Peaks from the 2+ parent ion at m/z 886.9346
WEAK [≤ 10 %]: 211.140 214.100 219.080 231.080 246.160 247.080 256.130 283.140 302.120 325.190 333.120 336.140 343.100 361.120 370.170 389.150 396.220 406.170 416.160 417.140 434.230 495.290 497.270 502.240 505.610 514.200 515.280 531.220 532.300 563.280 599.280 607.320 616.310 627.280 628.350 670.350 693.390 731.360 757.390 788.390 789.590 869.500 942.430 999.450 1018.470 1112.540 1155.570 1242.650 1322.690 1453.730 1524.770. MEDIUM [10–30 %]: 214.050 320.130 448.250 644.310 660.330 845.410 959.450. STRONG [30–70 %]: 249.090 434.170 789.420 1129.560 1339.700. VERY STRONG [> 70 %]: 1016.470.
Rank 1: TM[Oxidation]ANPIIGNGGAPDTTAR (99%)
PTMs: oxidation on M2
Share of listed intensity explained: 74%
Bond coverage: 14 of 17
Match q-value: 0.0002
Organism: Rattus norvegicus
Order not fixed by the main ion series: T1-M2, A17-R18
What each peak is: {"246.16": "y2", "448.25": "y4", "563.28": "y5", "660.33": "y6", "731.36": "y7", "788.39": "y8", "845.41": "y9", "959.45": "y10", "1016.47": "y11", "1129.56": "y12", "1242.65": "y13", "1339.70": "y14", "670.35": "y14(2+)", "1453.73": "y15", "1524.77": "y16", "249.09": "b2", "320.13": "b3", "434.17": "b4", "531.22": "b5", "644.31": "b6", "757.39": "b7", "942.43": "y10-NH3", "999.45": "y11-NH3", "1112.54": "y12-NH3", "1322.69": "y14-NH3", "231.08": "b2-H2O", "256.13": "b3-CH4SO", "302.12": "b3-H2O", "370.17": "b4-CH4SO", "416.16": "b4-H2O", "417.14": "b4-NH3", "514.20": "b5-NH3", "627.28": "b6-NH3", "693.39": "b7-CH4SO", "616.31": "a6", "219.08": "M[Oxidation]A internal", "283.14": "ANP internal", "333.12": "M[Oxidation]AN internal", "495.29": "PIIGN internal"}

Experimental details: Sample origin: Rattus norvegicus. Proteins were subjected to digestion with trypsin. Source instrument: Q Exactive HF-X.